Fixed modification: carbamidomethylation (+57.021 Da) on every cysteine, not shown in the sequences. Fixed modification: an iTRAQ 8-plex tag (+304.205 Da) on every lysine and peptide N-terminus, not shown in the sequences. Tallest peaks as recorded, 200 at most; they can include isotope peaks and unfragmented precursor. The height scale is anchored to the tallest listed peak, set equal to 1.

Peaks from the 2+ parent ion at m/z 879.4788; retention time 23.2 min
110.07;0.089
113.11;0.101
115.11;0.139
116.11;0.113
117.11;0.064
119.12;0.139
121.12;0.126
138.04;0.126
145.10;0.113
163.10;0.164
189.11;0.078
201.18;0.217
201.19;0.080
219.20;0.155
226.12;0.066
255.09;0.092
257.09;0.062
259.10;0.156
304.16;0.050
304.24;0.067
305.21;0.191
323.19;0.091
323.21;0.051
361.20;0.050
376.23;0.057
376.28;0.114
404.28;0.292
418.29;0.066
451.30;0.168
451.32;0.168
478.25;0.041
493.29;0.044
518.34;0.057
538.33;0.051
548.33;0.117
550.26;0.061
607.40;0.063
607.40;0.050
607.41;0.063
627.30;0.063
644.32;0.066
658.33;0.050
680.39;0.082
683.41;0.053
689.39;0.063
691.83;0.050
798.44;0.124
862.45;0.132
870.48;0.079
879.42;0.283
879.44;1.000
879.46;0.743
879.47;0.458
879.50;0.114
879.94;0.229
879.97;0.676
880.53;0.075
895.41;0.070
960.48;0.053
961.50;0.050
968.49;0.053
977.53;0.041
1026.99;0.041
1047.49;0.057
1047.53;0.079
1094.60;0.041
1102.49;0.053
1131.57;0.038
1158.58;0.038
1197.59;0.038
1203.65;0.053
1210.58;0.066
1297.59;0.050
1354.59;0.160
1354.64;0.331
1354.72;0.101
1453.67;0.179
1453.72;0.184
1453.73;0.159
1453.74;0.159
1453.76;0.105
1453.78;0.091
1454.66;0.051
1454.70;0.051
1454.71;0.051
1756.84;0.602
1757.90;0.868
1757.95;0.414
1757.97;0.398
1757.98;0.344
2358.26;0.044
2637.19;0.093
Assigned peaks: y(2) at 361.20, y(8) at 960.48, y(9) at 1047.53, y(10) at 1210.58, y(12) at 1354.64, b(1) at 404.28, b(3) at 548.33, b(5) at 798.44, b(9) at 1197.59, y(5)-17 at 658.33, a(1) at 376.28, p^2+ at 879.46, whole tag at 305.21, reporter at 113.11, reporter at 115.11, reporter at 116.11, reporter at 117.11, reporter at 119.12, reporter at 121.12
Suggested sequence: VGSYSPSTNSLWR
Confidence: 90%
Alternative assignments: n/a
Modified residues: only the fixed ones
Elemental formula: C71[13C]7H120N21[15N]O24
Theoretical neutral mass: 1756.9051 Da
Error: +21.6 ppm
Intensity explained: 22%
Backbone bonds with an ion: 6 of 12
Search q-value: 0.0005
Order not shown by the fragments: G2-S3, P6-N9, S10-L11, W12-R13

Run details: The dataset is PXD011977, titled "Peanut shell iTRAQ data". Material from Arachis hypogaea was analysed. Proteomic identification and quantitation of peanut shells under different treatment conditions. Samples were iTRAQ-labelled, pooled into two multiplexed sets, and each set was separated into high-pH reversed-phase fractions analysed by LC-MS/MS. Sample conditions: run type: fraction series; material: shell; extract: high-pH reversed-phase peptide fraction; itraq channels: mixed treatment conditions. The sample was digested using trypsin. Analysis was carried out on TripleTOF 5600.